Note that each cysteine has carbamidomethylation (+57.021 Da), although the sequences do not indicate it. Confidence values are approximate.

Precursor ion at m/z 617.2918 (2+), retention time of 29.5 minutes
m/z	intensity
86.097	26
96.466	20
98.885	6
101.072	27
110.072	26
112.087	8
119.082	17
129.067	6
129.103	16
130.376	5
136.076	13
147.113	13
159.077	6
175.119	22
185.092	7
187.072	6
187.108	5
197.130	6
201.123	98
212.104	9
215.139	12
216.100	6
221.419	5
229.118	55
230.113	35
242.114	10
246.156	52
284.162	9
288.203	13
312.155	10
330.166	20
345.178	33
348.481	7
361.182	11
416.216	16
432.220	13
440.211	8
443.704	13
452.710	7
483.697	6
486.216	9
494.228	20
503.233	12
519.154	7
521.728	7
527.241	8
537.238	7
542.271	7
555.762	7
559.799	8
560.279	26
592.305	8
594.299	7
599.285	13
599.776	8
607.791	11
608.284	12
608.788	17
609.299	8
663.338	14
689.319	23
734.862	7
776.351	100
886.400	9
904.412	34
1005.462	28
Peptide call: DLTQSEQADAR 99%
PTMs: none
Precursor mass error: +4.6 ppm
Explained intensity: 67%
Bond coverage: 9 of 10
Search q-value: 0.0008
Protein: Hipr-1 (WBGene00283695, A0A8R1V0H5)
Residues: 396-406
Peaks accounted for:
- 86.097: immonium L/I
- 101.072: immonium Q
- 112.087: immonium R-NH3
- 159.077: int AD-CO
- 175.119: y(1)
- 187.072: int AD
- 197.130: int LT-H2O
- 201.123: a(2)
- 212.104: int TQ-H2O
- 215.139: int LT
- 229.118: b(2)
- 230.113: int TQ
- 246.156: y(2)
- 312.155: b(3)-H2O
- 330.166: b(3)
- 361.182: y(3)
- 432.220: y(4)
- 440.211: b(4)-H2O
- 443.704: y(8)-H2O++
- 452.710: y(8)++
- 494.228: y(9)-H2O++
- 503.233: y(9)++
- 527.241: b(5)-H2O
- 542.271: y(5)-H2O
- 560.279: y(5)
- 608.284: precursor-H2O++
- 608.788: precursor-H2O++ M+1
- 689.319: y(6)
- 776.351: y(7)
- 886.400: y(8)-H2O
- 904.412: y(8)
- 1005.462: y(9)

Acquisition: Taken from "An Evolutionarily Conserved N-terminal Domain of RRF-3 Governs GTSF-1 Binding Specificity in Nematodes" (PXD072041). The study covers Caenorhabditis briggsae and Pristionchus pacificus. The digest was prepared with trypsin. Spectra were recorded on Q Exactive Plus using HCD fragmentation.